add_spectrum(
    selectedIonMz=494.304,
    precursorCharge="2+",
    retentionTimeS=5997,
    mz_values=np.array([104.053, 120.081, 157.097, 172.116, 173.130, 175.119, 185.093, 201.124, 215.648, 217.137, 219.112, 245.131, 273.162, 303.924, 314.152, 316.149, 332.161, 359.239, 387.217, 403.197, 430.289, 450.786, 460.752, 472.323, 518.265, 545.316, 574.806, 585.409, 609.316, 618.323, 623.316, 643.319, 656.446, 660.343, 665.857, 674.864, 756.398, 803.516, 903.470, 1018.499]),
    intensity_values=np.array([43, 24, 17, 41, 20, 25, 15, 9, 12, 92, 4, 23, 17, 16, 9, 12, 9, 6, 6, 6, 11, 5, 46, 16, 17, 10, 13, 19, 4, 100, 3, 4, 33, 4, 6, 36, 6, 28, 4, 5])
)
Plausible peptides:
#1 SPFALLALR [confident]
Share of listed intensity explained: 27% | Backbone bonds with an ion: 7 of 8 | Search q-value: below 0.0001 | Residues whose order the peaks leave open: A7-L8
Peak identities: y1 = 175.119, y3 = 359.239, y4 = 472.323, y5 = 585.409, y6 = 656.446, y7 = 803.516, y8(2+) = 450.786, b2 = 185.093, b3 = 332.161, b4 = 403.197, b3-18 = 314.152, a2 = 157.097, F immonium = 120.081

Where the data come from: Origin (species): Mus musculus. Experimental condition: genotype: wild type; health: healthy. Proteins were digested with trypsin. Measured on Q Exactive HF-X (HCD).